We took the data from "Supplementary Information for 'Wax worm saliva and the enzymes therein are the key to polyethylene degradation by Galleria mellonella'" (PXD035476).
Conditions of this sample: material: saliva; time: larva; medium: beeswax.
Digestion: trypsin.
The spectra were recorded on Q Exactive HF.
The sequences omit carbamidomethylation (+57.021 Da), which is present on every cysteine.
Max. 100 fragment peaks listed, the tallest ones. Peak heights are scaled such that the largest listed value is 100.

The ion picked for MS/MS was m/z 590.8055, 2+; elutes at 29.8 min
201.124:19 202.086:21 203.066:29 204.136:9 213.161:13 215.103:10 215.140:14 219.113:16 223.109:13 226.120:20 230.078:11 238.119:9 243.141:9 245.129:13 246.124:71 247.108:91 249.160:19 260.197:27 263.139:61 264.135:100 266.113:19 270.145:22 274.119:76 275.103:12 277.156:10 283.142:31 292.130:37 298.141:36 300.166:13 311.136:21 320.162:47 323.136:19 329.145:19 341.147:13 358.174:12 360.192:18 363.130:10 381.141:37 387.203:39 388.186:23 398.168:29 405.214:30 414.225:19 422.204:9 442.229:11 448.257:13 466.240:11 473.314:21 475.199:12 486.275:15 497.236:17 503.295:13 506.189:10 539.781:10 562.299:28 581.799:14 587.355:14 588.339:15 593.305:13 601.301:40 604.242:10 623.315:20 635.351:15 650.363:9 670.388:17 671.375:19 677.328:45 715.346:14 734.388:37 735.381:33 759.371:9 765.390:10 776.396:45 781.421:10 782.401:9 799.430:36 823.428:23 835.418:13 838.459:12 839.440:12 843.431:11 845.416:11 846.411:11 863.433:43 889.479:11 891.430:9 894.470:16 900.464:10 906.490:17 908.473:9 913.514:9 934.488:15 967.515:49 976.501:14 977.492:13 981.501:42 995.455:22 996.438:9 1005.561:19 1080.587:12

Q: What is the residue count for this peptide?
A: 10 amino acid residues.

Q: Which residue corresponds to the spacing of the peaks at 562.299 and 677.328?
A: The spacing comes out at 115.029. That corresponds to aspartate (D), residue mass 115.027.

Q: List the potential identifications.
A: QYIVDNKPFG
Confidence: 0.99

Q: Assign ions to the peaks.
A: y2 at 223.109; a2 at 264.135; b2-18 at 274.119; b2-17 at 275.103; b2 at 292.130; y3 at 320.162; int(VDN) at 329.145; int(DNK) at 358.174; b3-18 at 387.203; b3-17 at 388.186; b3 at 405.214; int(IVDN) at 442.229; y4 at 448.257; b4-18 at 486.275; y5 at 562.299; precursor-18(2+) at 581.799; b5-18 at 601.301; y6 at 677.328; b6-18 at 715.346; y7-17 at 759.371; y7 at 776.396; b7-18 at 843.431; y8 at 889.479

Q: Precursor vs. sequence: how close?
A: Calc. m/z 590.8035, error +3.4 ppm.